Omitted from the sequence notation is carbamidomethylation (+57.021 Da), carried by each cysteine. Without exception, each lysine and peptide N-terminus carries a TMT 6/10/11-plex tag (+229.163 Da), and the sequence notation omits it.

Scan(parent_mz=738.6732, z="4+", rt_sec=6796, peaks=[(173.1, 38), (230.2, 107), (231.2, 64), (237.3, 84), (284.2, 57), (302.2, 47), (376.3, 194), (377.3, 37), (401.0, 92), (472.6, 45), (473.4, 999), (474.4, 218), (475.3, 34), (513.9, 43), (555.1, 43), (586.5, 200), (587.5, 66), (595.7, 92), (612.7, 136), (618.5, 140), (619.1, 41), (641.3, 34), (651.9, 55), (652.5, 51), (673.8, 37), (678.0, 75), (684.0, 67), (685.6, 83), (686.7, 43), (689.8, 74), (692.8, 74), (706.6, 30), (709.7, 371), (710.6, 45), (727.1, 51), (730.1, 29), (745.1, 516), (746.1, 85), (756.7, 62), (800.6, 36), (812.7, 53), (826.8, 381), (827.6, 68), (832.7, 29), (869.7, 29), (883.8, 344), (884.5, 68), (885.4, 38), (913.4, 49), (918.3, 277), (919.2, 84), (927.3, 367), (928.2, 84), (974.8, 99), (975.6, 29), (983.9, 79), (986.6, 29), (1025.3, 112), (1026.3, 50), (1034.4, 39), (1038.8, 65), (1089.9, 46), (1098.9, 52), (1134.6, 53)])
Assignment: NVKPEYLDAYNSLTEAVLPK
How sure: 0.99
Modifications: only the fixed ones; Calculated monoisotopic mass: 2950.6624 Da; Matched intensity: 68%; Bonds covered: 14 of 19; Precursor neutral mass: 2950.664 Da; Termini: one end was not made by the enzyme; Stretches of unproven order: N1-K3, P4-Y6, L7-D8
Matched peaks:
* 237.3 = y2^2
* 376.3 = y1
* 377.3 = y1+i
* 401.0 = b3^2
* 473.4 = y2
* 474.4 = y2+i
* 586.5 = y3
* 587.5 = y3+i
* 595.7 = b6^2
* 685.6 = y4
* 686.7 = y4+i
* 709.7 = b8^2
* 745.1 = b9^2
* 756.7 = y5
* 800.6 = b3
* 826.8 = b10^2
* 883.8 = b11^2
* 918.3 = b12-18^2
* 927.3 = b12^2
* 974.8 = b13-18^2
* 983.9 = b13^2
* 986.6 = y7
* 1025.3 = b14-18^2
* 1034.4 = b14^2
* 1098.9 = b15^2

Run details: The sample originates from Homo sapiens. Digestion protease: trypsin. The instrument was Orbitrap Fusion, and the fragmentation method was HCD. Fragment tolerance: 0.5 m/z.